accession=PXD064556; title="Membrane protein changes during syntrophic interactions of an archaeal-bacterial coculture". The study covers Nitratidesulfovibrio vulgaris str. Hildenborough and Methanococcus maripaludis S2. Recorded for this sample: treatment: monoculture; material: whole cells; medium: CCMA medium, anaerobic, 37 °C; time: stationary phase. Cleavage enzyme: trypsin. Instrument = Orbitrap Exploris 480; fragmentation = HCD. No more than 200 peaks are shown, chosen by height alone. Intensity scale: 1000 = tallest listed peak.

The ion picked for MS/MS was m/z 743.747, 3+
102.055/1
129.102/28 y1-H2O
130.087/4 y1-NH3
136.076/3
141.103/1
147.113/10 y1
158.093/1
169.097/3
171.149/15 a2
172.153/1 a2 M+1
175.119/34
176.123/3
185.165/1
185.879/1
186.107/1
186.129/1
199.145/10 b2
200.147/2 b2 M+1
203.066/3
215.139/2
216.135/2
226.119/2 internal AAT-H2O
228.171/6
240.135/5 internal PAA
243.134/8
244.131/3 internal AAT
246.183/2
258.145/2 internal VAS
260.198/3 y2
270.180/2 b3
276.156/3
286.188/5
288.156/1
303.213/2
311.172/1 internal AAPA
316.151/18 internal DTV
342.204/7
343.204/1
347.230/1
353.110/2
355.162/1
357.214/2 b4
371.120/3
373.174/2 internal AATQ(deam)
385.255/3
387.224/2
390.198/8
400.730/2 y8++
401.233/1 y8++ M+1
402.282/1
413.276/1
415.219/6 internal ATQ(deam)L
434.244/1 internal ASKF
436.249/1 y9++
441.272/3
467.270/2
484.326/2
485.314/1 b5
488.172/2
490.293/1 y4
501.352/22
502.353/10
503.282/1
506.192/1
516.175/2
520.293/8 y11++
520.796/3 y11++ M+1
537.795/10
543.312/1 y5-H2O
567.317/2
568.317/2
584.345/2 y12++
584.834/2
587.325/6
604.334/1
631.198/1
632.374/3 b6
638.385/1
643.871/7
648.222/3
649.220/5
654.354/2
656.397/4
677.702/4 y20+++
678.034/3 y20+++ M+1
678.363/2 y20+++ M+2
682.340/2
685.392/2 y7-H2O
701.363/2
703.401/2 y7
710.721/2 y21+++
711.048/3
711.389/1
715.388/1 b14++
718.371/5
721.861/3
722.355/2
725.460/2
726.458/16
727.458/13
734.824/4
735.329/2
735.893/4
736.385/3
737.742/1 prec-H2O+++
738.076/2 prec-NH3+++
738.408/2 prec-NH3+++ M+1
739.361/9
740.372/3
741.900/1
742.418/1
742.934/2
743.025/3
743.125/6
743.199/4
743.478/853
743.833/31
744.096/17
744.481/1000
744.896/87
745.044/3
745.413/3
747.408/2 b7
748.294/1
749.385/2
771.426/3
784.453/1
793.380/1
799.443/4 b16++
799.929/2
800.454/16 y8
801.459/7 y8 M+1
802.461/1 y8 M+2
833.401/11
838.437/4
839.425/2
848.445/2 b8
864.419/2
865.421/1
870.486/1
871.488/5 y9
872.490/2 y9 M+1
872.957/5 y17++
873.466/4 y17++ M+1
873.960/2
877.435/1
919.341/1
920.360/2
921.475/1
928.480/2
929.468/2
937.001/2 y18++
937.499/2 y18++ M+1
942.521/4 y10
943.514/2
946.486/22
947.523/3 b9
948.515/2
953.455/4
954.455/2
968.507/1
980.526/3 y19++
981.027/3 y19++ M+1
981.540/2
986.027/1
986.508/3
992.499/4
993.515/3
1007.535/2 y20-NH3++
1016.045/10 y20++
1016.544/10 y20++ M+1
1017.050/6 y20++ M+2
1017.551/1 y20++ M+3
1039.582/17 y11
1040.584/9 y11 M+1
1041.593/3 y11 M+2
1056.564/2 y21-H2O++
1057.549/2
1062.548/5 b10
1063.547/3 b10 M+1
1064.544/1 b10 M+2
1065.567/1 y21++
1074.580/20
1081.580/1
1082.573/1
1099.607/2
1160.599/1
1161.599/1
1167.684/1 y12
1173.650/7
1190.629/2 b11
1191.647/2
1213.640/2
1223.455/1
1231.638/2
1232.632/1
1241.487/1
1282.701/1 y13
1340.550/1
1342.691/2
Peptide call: VVASKFDTVDKPAAPAAATQ(deam)LK
Conf.: fairly high
Monoisotopic mass: 2228.2052 Da
Explained intensity: 11%
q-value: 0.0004
From protein: S-layer protein (slp, Q6M088)
Protein positions: 320-341
Precursor neutral mass: 2228.219 Da